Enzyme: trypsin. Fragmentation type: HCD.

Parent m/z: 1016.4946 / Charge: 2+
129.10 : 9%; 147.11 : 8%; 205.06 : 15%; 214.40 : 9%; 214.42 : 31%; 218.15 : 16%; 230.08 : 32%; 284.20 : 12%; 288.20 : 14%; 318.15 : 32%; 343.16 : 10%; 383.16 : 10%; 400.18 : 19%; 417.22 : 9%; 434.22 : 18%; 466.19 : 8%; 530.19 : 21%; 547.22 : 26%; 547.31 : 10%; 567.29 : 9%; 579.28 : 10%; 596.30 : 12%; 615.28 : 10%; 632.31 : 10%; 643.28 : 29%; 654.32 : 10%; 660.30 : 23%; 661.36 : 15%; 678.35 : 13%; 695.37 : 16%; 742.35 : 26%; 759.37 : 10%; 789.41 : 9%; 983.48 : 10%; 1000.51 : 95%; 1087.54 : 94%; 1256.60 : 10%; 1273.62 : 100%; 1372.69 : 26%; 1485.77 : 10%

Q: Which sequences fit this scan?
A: DNLGM(+15.99)LVWSPNQNLSEAK [firm, 99%]

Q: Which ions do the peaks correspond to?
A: 129.10 = y1-H2O | 147.11 = y1 | 205.06 = internal-GM(+15.99) | 218.15 = y2 | 230.08 = b2 | 318.15 = internal-LGM(+15.99) | 343.16 = b3 | 383.16 = b4-NH3 | 400.18 = b4 | 417.22 = internal-GM(+15.99)LV | 434.22 = y4 | 530.19 = b5-NH3 | 547.22 = b5 | 547.31 = y5 | 567.29 = internal-PNQNL | 596.30 = b6-CH4SO | 632.31 = a6 | 643.28 = b6-NH3 | 654.32 = internal-PNQNLS | 660.30 = b6 | 661.36 = y6 | 695.37 = b7-CH4SO | 742.35 = b7-NH3 | 759.37 = b7 | 789.41 = y7 | 983.48 = y9-NH3 | 1000.51 = y9 | 1087.54 = y10 | 1256.60 = y11-NH3 | 1273.62 = y11 | 1372.69 = y12 | 1485.77 = y13